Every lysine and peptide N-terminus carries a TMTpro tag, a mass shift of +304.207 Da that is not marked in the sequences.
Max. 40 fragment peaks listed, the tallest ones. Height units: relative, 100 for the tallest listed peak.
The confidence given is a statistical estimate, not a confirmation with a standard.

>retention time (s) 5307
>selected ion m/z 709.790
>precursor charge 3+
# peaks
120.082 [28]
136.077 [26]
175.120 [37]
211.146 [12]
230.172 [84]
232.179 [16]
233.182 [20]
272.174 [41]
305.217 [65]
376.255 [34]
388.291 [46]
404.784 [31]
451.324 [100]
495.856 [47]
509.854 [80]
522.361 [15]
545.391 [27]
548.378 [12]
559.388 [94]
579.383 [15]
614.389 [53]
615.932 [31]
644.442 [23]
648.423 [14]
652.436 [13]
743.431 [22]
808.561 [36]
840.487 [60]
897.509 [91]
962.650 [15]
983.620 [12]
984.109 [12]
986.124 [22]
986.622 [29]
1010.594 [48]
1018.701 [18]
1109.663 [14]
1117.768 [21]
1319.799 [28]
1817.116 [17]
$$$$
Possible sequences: {"AKPLVLGPEYK": "99%"}
Elemental formula: C82[13C]21H170N16[15N]6O24
Calculated monoisotopic mass: 2126.3285 Da
Precursor neutral mass: 2126.348 Da
Interpreted peaks:
imm(Y): 136.077
internal PL: 211.146
tag ion: 305.217
b1: 376.255
b2(2+): 404.784
y1: 451.324
b4(2+): 509.854
b5(2+): 559.388
y2: 614.389
b6(2+): 615.932
b7(2+): 644.442
y3: 743.431
b2: 808.561
y4: 840.487
y5: 897.509
y6: 1010.594
b4: 1018.701
y7: 1109.663
b5: 1117.768
y9: 1319.799

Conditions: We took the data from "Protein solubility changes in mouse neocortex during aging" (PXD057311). Organism of origin: Mus musculus. Recorded for this sample: run type: fraction series; material: neocortex; fraction: basic pH fraction 30. Protease used: trypsin. Run on Orbitrap Exploris 480, fragmented with HCD.